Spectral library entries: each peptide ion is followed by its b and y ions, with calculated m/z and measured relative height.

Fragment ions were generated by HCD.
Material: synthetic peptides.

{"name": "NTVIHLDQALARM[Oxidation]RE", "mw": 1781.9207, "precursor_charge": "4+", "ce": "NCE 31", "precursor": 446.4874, "ions": {"452.566": [1.00, "y11+++"], "490.261": [0.70, "y12+++"], "609.817": [0.67, "y10++"], "678.335": [0.41, "y5+"], "678.346": [0.41, "y11++"], "553.275": [0.39, "y9++"], "495.761": [0.33, "y8++"], "431.732": [0.24, "y7++"], "396.213": [0.17, "y6++"], "523.284": [0.15, "y13+++"], "734.888": [0.12, "y12++"], "556.966": [0.11, "y14+++"], "216.098": [0.08, "b2+"], "148.060": [0.08, "y1+"], "740.390": [0.07, "b13++"], "339.671": [0.07, "y5++"], "496.762": [0.05, "b9++"], "493.929": [0.05, "b13+++"], "461.243": [0.03, "b8++"], "406.880": [0.02, "y10+++"], "397.214": [0.02, "b7++"], "451.197": [0.02, "y3+"], "315.166": [0.01, "b3+"], "304.162": [0.01, "y2+"], "203.104": [0.01, "y4+++"]}}

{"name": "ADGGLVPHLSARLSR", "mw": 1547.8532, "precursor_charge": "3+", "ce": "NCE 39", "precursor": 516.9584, "ions": {"518.804": [1.00, "y9++"], "568.338": [0.18, "y10++"], "470.278": [0.17, "y8++"], "681.902": [0.16, "y13++"], "187.071": [0.10, "b2+"], "175.119": [0.08, "y1+"], "401.748": [0.05, "y7++"], "653.391": [0.05, "y12++"], "301.114": [0.05, "b4+"], "1036.601": [0.04, "y9+"], "739.415": [0.04, "y14++"], "624.880": [0.03, "y11++"], "802.489": [0.03, "y7+"], "689.405": [0.03, "y6+"], "414.198": [0.02, "b5+"], "244.093": [0.02, "b3+"], "375.235": [0.02, "y3+"], "939.548": [0.02, "y8+"], "345.206": [0.02, "y6++"], "262.151": [0.01, "y2+"], "602.373": [0.01, "y5+"], "531.336": [0.01, "y4+"], "301.690": [0.01, "y5++"], "513.267": [0.01, "b6+"]}}

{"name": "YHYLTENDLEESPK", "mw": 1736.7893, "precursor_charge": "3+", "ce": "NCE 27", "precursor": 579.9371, "ions": {"589.283": [1.00, "y5+"], "702.367": [0.35, "y6+"], "460.240": [0.33, "y4+"], "1036.437": [0.27, "b8+"], "244.166": [0.24, "y2+"], "464.193": [0.22, "b3+"], "577.277": [0.21, "b4+"], "301.130": [0.19, "b2+"], "331.198": [0.18, "y3+"], "817.394": [0.18, "y7+"], "518.722": [0.15, "b8++"], "807.367": [0.15, "b6+"], "678.325": [0.14, "b5+"], "931.437": [0.12, "y8+"], "351.687": [0.09, "y6++"], "921.410": [0.04, "b7+"], "147.113": [0.04, "y1+"], "339.666": [0.03, "b5++"], "466.222": [0.03, "y8++"], "1149.521": [0.02, "b9+"], "404.187": [0.02, "b6++"], "1060.479": [0.01, "y9+"], "575.264": [0.01, "b9++"], "295.145": [0.01, "y5++"], "581.267": [0.01, "y10++"], "639.786": [0.01, "b10++"], "1161.527": [0.01, "y10+"], "530.743": [0.01, "y9++"], "1278.564": [0.01, "b10+"]}}

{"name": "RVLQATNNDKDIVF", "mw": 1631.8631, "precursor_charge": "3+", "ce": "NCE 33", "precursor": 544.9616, "ions": {"628.323": [1.00, "b11++"], "166.086": [0.68, "y1+"], "684.865": [0.27, "b12++"], "497.319": [0.15, "b4+"], "568.357": [0.14, "b5+"], "1012.517": [0.10, "b9+"], "369.261": [0.09, "b3+"], "265.155": [0.07, "y2+"], "783.447": [0.05, "b7+"], "897.490": [0.04, "b8+"], "256.177": [0.03, "b2+"], "734.399": [0.03, "b13++"], "249.163": [0.03, "b4++"], "570.810": [0.02, "b10++"], "335.206": [0.02, "b6++"], "1255.639": [0.02, "b11+"], "1140.612": [0.01, "b10+"], "736.388": [0.01, "y6+"], "964.473": [0.01, "y8+"], "621.361": [0.01, "y5+"], "850.430": [0.01, "y7+"], "506.762": [0.01, "b9++"], "284.682": [0.01, "b5++"], "449.249": [0.01, "b8++"], "392.227": [0.01, "b7++"]}}

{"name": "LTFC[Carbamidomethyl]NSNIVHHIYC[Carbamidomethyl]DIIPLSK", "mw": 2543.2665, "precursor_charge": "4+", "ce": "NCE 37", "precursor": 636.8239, "ions": {"444.282": [1.00, "y4+"], "234.145": [0.44, "y2+"], "215.139": [0.16, "b2+"], "557.366": [0.13, "y5+"], "147.113": [0.11, "y1+"], "347.229": [0.09, "y3+"], "937.919": [0.07, "b15++"], "222.644": [0.07, "y4++"], "1108.571": [0.05, "y9+"], "748.390": [0.04, "y12++"], "785.477": [0.04, "y7+"], "679.860": [0.04, "y11++"], "1358.714": [0.04, "y11+"], "670.450": [0.04, "y6+"], "945.507": [0.03, "y8+"], "955.004": [0.03, "y16++"], "1092.040": [0.03, "y18++"], "1012.025": [0.03, "y17++"], "797.924": [0.02, "y13++"], "662.317": [0.02, "b11++"], "1221.655": [0.02, "y10+"], "522.238": [0.02, "b4+"], "837.356": [0.02, "b7+"], "950.440": [0.02, "b8+"], "728.363": [0.01, "y18+++"]}}